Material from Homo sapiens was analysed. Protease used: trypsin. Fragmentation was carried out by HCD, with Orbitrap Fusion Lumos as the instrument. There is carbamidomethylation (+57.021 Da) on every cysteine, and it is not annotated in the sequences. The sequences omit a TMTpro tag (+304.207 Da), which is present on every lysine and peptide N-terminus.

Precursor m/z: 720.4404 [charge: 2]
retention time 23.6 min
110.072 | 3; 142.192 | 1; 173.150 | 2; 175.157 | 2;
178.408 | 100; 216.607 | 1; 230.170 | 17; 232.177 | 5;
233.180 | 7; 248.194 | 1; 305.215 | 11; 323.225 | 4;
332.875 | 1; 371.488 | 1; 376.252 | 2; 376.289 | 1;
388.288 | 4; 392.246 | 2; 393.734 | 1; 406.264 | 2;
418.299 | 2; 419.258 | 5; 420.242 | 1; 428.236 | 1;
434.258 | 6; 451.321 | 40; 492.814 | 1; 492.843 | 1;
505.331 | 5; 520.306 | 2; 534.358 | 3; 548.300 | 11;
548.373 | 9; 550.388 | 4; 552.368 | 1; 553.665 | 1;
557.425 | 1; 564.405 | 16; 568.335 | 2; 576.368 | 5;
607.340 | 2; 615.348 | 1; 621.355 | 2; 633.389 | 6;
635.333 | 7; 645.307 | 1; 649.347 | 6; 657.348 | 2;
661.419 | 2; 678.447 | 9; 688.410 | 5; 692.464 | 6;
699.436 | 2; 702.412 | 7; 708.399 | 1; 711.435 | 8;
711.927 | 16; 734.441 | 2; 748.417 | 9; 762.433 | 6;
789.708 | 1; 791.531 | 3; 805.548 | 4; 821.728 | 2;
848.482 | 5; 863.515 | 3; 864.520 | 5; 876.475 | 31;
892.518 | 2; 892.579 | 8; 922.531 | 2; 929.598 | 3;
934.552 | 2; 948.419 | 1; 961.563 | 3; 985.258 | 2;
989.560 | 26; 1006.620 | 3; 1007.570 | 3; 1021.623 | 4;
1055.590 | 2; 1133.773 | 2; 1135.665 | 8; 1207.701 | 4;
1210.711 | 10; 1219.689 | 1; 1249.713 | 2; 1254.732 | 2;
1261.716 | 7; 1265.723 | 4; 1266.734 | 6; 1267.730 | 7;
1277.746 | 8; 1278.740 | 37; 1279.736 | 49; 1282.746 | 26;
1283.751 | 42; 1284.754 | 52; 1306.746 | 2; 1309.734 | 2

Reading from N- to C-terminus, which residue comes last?
Lysine, symbol K.

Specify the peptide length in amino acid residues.
Number of residues: 7.

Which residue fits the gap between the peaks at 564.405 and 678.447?
The distance between the peaks is 114.042, which fits the residue mass of asparagine (N), 114.043.

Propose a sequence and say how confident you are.
ENTLNIK [99%]

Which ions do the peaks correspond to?
cleaved tag = 305.215; a1 = 406.264; b1 = 434.258; y1 = 451.321; a2 = 520.306; b2 = 548.300; y2 = 564.405; a3 = 621.355; b3 = 649.347; y3-NH3 = 661.419; y3 = 678.447; prec-H2O(2+) = 711.435; prec-NH3(2+) = 711.927; a4 = 734.441; b4 = 762.433; y4 = 791.531; a5 = 848.482; b5 = 876.475; y5 = 892.579; a6 = 961.563; b6 = 989.560; y6 = 1006.620

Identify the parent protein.
Putative pre-mRNA-splicing factor ATP-dependent RNA helicase DHX32 (DHX32, Q7L7V1), residues 611 to 617.

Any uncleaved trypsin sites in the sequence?
Zero.

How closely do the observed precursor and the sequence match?
The theoretical m/z is 720.4393, which gives an error of +1.5 ppm.